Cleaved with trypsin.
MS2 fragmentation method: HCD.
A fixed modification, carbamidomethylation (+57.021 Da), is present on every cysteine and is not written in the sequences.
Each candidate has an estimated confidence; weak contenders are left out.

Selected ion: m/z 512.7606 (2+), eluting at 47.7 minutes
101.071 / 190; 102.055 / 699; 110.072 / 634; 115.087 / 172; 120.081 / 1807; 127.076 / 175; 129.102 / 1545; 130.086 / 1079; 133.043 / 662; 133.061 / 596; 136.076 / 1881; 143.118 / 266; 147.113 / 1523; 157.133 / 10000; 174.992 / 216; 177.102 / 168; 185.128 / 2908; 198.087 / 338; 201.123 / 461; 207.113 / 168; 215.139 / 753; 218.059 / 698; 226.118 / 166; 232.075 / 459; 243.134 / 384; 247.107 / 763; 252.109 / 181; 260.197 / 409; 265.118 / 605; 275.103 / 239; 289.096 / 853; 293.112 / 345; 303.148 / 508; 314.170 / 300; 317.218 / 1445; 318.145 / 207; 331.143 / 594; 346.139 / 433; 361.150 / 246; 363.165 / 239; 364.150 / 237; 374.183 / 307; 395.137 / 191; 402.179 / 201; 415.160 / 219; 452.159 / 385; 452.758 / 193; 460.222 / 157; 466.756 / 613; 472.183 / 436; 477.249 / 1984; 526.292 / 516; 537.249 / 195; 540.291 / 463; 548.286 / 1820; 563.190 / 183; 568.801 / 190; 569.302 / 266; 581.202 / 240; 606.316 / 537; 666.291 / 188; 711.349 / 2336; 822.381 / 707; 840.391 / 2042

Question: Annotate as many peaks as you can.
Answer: y1 (147.113), y2 (260.197), y3 (317.218), y4 (477.249), y5 (548.286), y6 (711.349), y7 (840.391), b2 (185.128), b3 (314.170), y1-H2O (129.102), y1-NH3 (130.086), y4-NH3 (460.222), y7-H2O (822.381), a2 (157.133), int(LE-CO) (215.139), int(CG) (218.059), int(AC) (232.075), int(LE) (243.134), int(EY-CO) (265.118), int(EY-H2O) (275.103), int(ACG) (289.096), int(EY) (293.112), int(CGI) (331.143), int(EYA-H2O) (346.139), int(EYA) (364.150), int(YAC) (395.137), int(ACGI) (402.179), int(YACG) (452.159), imm. E (102.055), imm. C(cam) (133.043), imm. Y (136.076)

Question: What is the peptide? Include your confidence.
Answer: ALEYACGIK
P(correct): 0.99

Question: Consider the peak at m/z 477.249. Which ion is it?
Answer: m/z 477.249: y4, the last 4 residues (CGIK), charge 1+.